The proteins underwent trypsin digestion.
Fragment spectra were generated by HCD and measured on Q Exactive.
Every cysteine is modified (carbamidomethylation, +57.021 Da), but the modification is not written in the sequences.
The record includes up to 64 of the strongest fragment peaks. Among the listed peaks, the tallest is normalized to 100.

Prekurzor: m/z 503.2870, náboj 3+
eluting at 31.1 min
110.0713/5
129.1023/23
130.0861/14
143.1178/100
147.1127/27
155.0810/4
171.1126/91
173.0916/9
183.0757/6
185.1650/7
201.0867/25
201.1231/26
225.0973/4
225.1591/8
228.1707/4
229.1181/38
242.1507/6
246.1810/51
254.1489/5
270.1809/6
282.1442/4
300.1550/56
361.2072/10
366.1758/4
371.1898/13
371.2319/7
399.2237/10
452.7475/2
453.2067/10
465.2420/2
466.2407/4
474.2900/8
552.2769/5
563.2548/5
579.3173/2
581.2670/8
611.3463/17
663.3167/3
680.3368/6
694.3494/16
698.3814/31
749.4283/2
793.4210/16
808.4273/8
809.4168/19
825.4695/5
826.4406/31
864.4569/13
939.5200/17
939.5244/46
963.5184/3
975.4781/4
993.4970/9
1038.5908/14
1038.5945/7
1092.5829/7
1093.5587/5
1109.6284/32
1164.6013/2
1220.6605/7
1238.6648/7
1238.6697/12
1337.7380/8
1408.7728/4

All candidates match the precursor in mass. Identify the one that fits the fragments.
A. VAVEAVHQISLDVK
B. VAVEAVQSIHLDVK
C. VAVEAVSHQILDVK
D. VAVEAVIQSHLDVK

D, namely VAVEAVIQSHLDVK. Matched fragment ions of the b and y series: 13 for A, 14 for B, 14 for C and 16 for D.

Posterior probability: 0.99
Ions assigned: 147.1127 is y1+; 246.1810 is y2+; 361.2072 is y3+; 474.2900 is y4+; 611.3463 is y5+; 698.3814 is y6+; 826.4406 is y7+; 939.5244 is y8+; 1038.5945 is y9+; 1109.6284 is y10+; 1238.6697 is y11+; 1337.7380 is y12+; 1408.7728 is y13+; 171.1126 is b2+; 270.1809 is b3+; 399.2237 is b4+; 129.1023 is y1-H2O+; 130.0861 is y1-NH3+; 228.1707 is y2-H2O+; 808.4273 is y7-H2O+; 809.4168 is y7-NH3+; 1220.6605 is y11-H2O+; 143.1178 is a2+; 173.0916 is EA-CO internal; 183.0757 is EA-H2O internal; 201.0867 is EA internal; 201.1231 is VE-CO internal; 225.0973 is SH internal; 229.1181 is VE internal; 242.1507 is IQ internal; 282.1442 is AVE-H2O internal; 300.1550 is AVE internal; 366.1758 is HLD internal; 371.1898 is AVEA internal; 453.2067 is SHLD internal; 465.2420 is HLDV internal; 466.2407 is IQSH internal; 110.0713 is imm H